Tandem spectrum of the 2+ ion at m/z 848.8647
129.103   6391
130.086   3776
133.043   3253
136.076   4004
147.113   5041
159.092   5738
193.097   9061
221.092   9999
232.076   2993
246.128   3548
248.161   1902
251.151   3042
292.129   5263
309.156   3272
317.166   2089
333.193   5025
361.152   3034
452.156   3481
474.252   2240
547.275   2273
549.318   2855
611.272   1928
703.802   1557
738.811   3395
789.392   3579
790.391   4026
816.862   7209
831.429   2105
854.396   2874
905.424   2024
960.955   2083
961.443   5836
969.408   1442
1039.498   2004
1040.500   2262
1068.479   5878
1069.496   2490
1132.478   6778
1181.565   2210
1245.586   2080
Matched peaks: 129.103: y1-H2O, 130.086: y1-NH3, 133.043: imm(C(cam)), 136.076: imm(Y), 147.113: y1, 159.092: imm(W), 193.097: a2, 221.092: b2, 232.076: internal AC[+57.0215], 292.129: b3, 333.193: y2, 452.156: b4, 611.272: y4, 738.811: y11++, 790.391: y6-CH4SO, 816.862: precursor-CH4SO++, 854.396: y6, 905.424: y7-CH4SO, 969.408: y7, 1068.479: y8-CH4SO, 1132.478: y8, 1181.565: y9-CH4SO, 1245.586: y9
Suggested sequence: GYAC[+57.0215]IYDKDM[+15.9949]MWK
Estimated probability: 70%
Next best: GYAC[+57.0215]IYDKDMM[+15.9949]WK (confidence 30%)
Protein's organism: Nematostella vectensis
Observed mass: 1695.715 Da

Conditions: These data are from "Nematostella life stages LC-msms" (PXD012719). Material from Nematostella vectensis was analysed. Digested with trypsin. Spectra were acquired by HCD fragmentation; the instrument was Q Exactive.